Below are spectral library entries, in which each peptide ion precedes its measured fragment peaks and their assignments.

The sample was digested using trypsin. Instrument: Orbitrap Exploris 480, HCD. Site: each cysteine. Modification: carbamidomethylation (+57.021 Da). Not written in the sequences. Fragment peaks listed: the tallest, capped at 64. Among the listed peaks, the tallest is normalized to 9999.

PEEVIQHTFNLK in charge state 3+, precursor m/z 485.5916
1000.560: 912 = y8
887.471: 1460 = y7
872.450: 881
870.449: 1177 = y7-NH3
819.895: 2253
819.393: 1623
762.374: 2436
759.412: 3139 = y6
741.387: 1017
703.398: 889
698.325: 9999
679.359: 2134 = y11++
670.350: 1531 = y11-H2O++
640.813: 6235
622.354: 2959 = y5
615.354: 934
614.837: 1535 = y10++
608.953: 8031
608.620: 6552
605.807: 2510
605.294: 2475
602.946: 2602
598.783: 923
598.291: 1391 = b10++
583.940: 1553
583.607: 1136
568.299: 1002 = b5
546.932: 2607
546.599: 1725
541.258: 1218
539.774: 3298
521.305: 1189 = y4
508.586: 1240
500.781: 1000 = y8++
482.261: 8241
479.921: 2839 = precursor-NH3+++
479.588: 2146 = precursor-H2O+++
455.213: 2915 = b4
436.732: 1806
380.211: 934 = y6++
358.161: 1058 = internal-EEV
356.144: 2109 = b3
355.161: 1041
260.196: 1005 = y2
259.093: 1784
229.118: 898
227.101: 2832 = b2
226.118: 2531
199.107: 3881 = a2
187.071: 1960
175.119: 2961
171.113: 1009
159.092: 958
159.076: 2489
147.113: 3183 = y1
141.066: 1291
136.076: 1097
130.086: 1848 = y1-NH3
129.102: 7221 = y1-H2O
120.081: 1424 = imm. F
110.071: 4509 = imm. H
104.053: 1100
102.055: 1982 = imm. E
101.071: 1800 = imm. Q
Probability: 99%